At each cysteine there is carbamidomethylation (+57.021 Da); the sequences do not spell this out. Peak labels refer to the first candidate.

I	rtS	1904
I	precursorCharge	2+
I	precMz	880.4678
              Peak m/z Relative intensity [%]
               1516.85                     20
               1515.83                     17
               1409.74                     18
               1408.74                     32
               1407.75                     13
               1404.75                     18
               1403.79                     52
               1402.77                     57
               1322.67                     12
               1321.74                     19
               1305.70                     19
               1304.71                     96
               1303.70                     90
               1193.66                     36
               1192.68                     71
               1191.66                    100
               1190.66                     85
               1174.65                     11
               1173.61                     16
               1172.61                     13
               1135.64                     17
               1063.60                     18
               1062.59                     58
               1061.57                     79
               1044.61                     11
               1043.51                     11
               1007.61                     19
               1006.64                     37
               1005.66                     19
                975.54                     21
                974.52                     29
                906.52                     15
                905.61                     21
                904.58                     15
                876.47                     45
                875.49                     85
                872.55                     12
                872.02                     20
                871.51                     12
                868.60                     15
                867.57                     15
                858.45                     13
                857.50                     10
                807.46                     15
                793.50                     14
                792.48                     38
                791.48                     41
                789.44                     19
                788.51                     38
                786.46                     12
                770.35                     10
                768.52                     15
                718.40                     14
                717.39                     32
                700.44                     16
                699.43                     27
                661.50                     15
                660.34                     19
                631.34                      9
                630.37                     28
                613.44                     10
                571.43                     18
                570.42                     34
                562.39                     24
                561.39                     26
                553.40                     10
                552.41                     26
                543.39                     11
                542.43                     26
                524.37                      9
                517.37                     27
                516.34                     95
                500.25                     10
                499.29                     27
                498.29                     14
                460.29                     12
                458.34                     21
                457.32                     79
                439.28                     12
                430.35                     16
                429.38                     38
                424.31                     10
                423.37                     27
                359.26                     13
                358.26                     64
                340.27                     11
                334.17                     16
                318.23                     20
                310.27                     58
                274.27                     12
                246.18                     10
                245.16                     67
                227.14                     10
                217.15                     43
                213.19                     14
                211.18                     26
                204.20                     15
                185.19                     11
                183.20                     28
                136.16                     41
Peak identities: 204.20 -> y2+ | 318.23 -> y3+ | 516.34 -> y5+ | 630.37 -> y6+ | 717.39 -> y7+ | 788.51 -> y8+ | 875.49 -> y9+ | 974.52 -> y10+ | 1061.57 -> y11+ | 1190.66 -> y12+ | 1303.70 -> y13+ | 1402.77 -> y14+ | 1515.83 -> y15+ | 245.16 -> b2+ | 358.26 -> b3+ | 457.32 -> b4+ | 570.42 -> b5+ | 699.43 -> b6+ | 786.46 -> b7+ | 498.29 -> y5-H2O+ | 499.29 -> y5-NH3+ | 857.50 -> y9-H2O+ | 858.45 -> y9-NH3+ | 1172.61 -> y12-H2O+ | 1173.61 -> y12-NH3+ | 227.14 -> b2-H2O+ | 340.27 -> b3-H2O+ | 439.28 -> b4-H2O+ | 552.41 -> b5-H2O+ | 768.52 -> b7-H2O+ | 867.57 -> b8-H2O+ | 217.15 -> a2+ | 542.43 -> a5+ | 429.38 -> a4+ or y9-H2O++ | 1043.51 -> y11-H2O+ or b10+ | 871.51 -> p-H2O++ | 359.26 -> b3+ M+1 | 458.34 -> b4+ M+1 | 500.25 -> y5-NH3+ M+1 | 517.37 -> y5+ M+1 | 553.40 -> b5-H2O+ M+1 | 631.34 -> y6+ M+1 | 700.44 -> b6+ M+1 | 718.40 -> y7+ M+1 | 789.44 -> y8+ M+1 | 876.47 -> y9+ M+1 | 975.54 -> y10+ M+1 | 1062.59 -> y11+ M+1 | 1174.65 -> y12-NH3+ M+1 | 1403.79 -> y14+ M+1 | 1516.85 -> y15+ M+1
Top candidate: FPIVLESVSASNPTNGK
Reliability: 99%
Mods: none | Chemical formula: C78H126N20O26 | Share of listed intensity explained: 58% | Bond coverage: 13 of 16 | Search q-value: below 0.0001 | From protein: Uncharacterized protein (Nmar_1676, A9A2P5) | Protein positions: 428-444 | Measured neutral mass: 1758.921 Da | Order taken from the database: F1-P2, P13-T14, G16-K17

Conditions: Species of origin: Nitrosopumilus maritimus SCM1. Sample conditions: strain: SCM1; material: whole cells; medium: trace metal clean medium with 1 mM ammonia. The sample was digested using trypsin. Spectra from Orbitrap Fusion. Fragment tolerance: 0.5 m/z.